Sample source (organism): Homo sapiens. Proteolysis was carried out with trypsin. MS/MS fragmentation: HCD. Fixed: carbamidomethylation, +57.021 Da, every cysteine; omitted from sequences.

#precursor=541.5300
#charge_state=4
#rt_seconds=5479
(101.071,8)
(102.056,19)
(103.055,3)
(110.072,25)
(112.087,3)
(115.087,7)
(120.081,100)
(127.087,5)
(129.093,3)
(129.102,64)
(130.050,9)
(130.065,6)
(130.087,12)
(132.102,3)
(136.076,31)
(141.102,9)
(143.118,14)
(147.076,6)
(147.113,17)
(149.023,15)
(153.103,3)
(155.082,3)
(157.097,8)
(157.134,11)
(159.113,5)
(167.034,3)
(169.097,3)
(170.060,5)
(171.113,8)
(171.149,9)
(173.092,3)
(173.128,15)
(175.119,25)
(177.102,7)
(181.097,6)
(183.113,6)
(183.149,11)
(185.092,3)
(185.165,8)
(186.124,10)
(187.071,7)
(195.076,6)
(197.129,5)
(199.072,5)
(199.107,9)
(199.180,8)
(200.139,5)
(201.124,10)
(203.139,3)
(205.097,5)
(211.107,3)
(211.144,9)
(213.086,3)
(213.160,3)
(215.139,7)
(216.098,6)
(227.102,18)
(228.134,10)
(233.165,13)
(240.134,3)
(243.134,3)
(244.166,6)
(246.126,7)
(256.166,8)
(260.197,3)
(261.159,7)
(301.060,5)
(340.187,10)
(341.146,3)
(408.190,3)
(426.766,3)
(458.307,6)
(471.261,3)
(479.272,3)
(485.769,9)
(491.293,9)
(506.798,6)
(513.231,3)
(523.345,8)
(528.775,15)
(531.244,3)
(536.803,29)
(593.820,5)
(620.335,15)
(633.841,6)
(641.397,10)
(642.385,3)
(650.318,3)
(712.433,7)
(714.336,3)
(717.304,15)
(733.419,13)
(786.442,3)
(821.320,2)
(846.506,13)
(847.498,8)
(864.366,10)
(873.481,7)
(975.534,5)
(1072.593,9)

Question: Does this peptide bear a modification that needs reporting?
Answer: No, nothing to report.

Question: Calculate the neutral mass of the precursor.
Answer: 2162.091 Da, found by subtracting 1.00728 from the m/z and multiplying the difference by 4.

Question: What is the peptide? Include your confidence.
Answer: KGEESEGFLNPELLETSRK
Assignment confidence: confident, 99%
Lower-ranked matches: none close

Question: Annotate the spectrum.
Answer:
102.056	immonium E
112.087	immonium R-NH3
120.081	immonium F
129.102	y1-H2O
130.087	y1-NH3
147.113	y1
169.097	b2-NH3
186.124	b2
340.187	internal PEL
341.146	internal NPE
479.272	y8-H2O 2+
491.293	y4
513.231	b5-H2O
531.244	b5
536.803	y9 2+
593.820	y10 2+
620.335	y5
717.304	b7
733.419	y6
846.506	y7
864.366	b8
975.534	y8
1072.593	y9